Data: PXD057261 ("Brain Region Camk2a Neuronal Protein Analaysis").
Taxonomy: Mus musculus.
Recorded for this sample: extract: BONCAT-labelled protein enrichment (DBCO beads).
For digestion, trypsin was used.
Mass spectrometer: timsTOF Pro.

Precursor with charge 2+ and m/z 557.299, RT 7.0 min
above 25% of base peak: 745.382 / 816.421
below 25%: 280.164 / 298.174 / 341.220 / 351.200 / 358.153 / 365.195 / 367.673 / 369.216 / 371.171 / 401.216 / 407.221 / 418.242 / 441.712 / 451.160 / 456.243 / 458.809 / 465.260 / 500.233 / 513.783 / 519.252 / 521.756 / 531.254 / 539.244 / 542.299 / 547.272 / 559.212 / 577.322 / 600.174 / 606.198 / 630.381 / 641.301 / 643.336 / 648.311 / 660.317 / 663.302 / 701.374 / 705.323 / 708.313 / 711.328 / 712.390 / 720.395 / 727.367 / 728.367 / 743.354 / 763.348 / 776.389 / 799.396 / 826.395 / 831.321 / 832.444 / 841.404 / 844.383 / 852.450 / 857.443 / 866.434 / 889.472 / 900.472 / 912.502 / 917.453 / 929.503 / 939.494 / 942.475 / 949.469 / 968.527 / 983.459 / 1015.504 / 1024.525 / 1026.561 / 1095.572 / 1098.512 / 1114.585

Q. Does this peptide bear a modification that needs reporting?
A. None to report.

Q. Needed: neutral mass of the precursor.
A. In daltons, 1112.583, from (m/z − 1.00728) × 2.

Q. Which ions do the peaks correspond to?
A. 418.242 [y3 +KDR] | 745.382 [y6 +PTE] | 816.421 [y7 +A] | 929.503 [y8 +L] | 465.260 [y8²⁺] | 1026.561 [y9 +P] | 513.783 [y9²⁺] | 298.174 [b3 +SPL] | 369.216 [b4 +A] | 939.494 [b9] | 401.216 [y3-NH3] | 727.367 [y6-H2O] | 728.367 [y6-NH3] | 799.396 [y7-NH3] | 456.243 [y8-H2O²⁺] | 280.164 [b3-H2O] | 351.200 [b4-H2O] | 341.220 [a4]

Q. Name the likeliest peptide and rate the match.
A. SPLAPTEKDR
Probability: 99%